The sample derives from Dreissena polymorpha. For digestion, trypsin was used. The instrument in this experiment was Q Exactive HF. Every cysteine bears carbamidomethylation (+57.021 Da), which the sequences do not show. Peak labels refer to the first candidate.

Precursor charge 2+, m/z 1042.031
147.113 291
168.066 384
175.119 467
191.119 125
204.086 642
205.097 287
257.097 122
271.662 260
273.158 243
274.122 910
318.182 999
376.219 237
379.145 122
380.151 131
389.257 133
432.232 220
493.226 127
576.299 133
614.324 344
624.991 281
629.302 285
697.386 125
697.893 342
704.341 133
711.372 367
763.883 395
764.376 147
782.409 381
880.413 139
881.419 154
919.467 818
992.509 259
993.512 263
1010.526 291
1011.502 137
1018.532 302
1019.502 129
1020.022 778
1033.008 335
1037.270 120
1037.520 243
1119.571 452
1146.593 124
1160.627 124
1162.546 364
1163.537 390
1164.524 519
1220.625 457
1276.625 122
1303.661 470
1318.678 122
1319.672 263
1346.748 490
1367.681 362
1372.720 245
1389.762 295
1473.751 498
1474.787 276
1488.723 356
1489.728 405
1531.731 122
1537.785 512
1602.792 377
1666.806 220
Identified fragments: 147.113 y1 +K | 376.219 y3 +TQ | 711.372 y6 +YTA | 782.409 y7 +A | 919.467 y8 +H | 1018.532 y9 +V | 1119.571 y10 +T | 1220.625 y11 +T | 1367.681 y12 +M[Oxidation] | 1537.785 y14 +GL | 1666.806 y15 +E | 205.097 b2 +FG | 318.182 b3 +I | 1372.720 b13 | 1303.661 y12-CH4SO | 1146.593 b11-H2O | 1033.008 p-H2O++
Assignment: FGIVEGLM[Oxidation]TTVHAYTATQK (prob. 99%)
Modified residues: oxidation on M8
Molecular formula: C93H147N23O29S
Calculated monoisotopic mass: 2082.0456 Da
Matched intensity: 34%
Bond coverage: 13 of 18
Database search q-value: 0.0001
Protein: Glyceraldehyde-3-phosphate dehydrogenase (DPMN_123012, A0A9D4GTI0)
Location: 168-186
Measured neutral mass: 2082.047 Da